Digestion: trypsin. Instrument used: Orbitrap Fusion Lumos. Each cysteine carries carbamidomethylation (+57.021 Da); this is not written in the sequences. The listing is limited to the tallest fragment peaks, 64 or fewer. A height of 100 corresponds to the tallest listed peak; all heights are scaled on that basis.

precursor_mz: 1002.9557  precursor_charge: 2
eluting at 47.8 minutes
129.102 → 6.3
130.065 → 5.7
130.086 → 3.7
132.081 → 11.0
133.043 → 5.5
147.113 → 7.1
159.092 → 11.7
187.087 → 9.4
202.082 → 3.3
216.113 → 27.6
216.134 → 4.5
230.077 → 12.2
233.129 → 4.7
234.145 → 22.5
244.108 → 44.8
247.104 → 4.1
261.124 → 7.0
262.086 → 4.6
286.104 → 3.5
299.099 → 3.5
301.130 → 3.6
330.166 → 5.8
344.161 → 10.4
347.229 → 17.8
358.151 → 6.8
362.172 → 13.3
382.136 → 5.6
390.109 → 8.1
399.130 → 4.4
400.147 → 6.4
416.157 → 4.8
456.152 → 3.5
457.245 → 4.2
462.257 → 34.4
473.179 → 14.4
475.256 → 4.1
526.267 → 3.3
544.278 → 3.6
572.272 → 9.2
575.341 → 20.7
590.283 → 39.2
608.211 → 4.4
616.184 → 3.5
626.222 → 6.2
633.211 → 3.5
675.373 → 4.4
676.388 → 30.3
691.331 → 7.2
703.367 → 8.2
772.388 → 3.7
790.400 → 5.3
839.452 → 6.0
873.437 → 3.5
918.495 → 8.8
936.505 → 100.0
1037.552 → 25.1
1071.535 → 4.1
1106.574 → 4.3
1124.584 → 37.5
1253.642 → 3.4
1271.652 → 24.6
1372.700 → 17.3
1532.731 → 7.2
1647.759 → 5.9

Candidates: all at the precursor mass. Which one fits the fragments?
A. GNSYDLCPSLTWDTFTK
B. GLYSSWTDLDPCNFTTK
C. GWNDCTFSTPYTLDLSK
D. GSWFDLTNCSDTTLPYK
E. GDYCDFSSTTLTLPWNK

Answer C: GWNDCTFSTPYTLDLSK.

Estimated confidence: 99%
Assignments:
936.505: y8
244.108: b2
590.283: int PYTLD
1124.584: y10
462.257: y4
676.388: y6
216.113: a2
1037.552: y9
1271.652: y11
234.145: y2
575.341: y5
347.229: y3
1372.700: y12
473.179: b4
362.172: int TPY
230.077: int ND
159.092: imm(W)
344.161: int TPY-18
918.495: y8-18
703.367: int PYTLDL
390.109: int NDC
1532.731: y13
147.113: y1
261.124: int PY
358.151: b3
129.102: y1-18
839.452: y7
1647.759: y14
330.166: int TLD
133.043: imm(C(cam))
416.157: int WND
233.129: int PY-28
262.086: int CT
216.134: y2-18
1106.574: y10-18
475.256: int PYTL
130.086: y1-17
301.130: int WN
456.152: b4-17
616.184: b5-17
633.211: b5
1253.642: y11-18
202.082: int ND-28